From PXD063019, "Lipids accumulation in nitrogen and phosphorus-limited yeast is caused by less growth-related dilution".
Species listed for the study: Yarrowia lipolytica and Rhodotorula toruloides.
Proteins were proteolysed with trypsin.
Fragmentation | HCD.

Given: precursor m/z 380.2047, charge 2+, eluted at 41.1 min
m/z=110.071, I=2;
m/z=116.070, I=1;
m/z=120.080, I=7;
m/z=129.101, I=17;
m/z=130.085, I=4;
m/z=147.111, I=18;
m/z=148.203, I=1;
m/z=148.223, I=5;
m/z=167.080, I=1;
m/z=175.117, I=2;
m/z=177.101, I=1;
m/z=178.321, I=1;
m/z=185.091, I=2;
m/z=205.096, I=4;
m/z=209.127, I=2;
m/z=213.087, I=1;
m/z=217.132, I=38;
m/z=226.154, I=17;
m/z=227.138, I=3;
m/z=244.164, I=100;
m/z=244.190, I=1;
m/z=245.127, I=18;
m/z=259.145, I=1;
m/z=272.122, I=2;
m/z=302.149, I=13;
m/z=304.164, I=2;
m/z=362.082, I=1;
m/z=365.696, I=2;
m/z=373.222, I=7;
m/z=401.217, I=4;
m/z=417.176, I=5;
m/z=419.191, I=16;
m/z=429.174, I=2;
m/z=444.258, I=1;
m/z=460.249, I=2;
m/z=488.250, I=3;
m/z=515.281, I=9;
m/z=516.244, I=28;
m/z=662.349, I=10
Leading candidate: PFGVDPK, probability 99%
Modifications: none
Chemical formula: C36H54N8O10
Theoretical neutral mass: 758.3963 Da
Explained intensity: 92%
Bonds covered: 6 of 6
Peptide ends: one end was not made by the enzyme
Residues the ladder does not order: none
What each peak is:
| m/z | ion |
|---|---|
| 244.164 | y2 |
| 217.132 | a2 |
| 516.244 | b5 |
| 245.127 | b2 |
| 147.111 | y1 |
| 129.101 | y1-H2O |
| 226.154 | y2-H2O |
| 419.191 | internal FGVD |
| 302.149 | b3 |
| 662.349 | y6 |
| 515.281 | y5 |
| 120.080 | F immonium |
| 373.222 | a4 |
| 401.217 | b4 |
| 205.096 | internal FG |
| 130.085 | y1-NH3 |
| 488.250 | a5 |
| 227.138 | y2-NH3 |
| 304.164 | internal FGV |
| 272.122 | internal GVD |
| 185.091 | internal DP-CO |
| 213.087 | internal DP |
| 177.101 | internal FG-CO |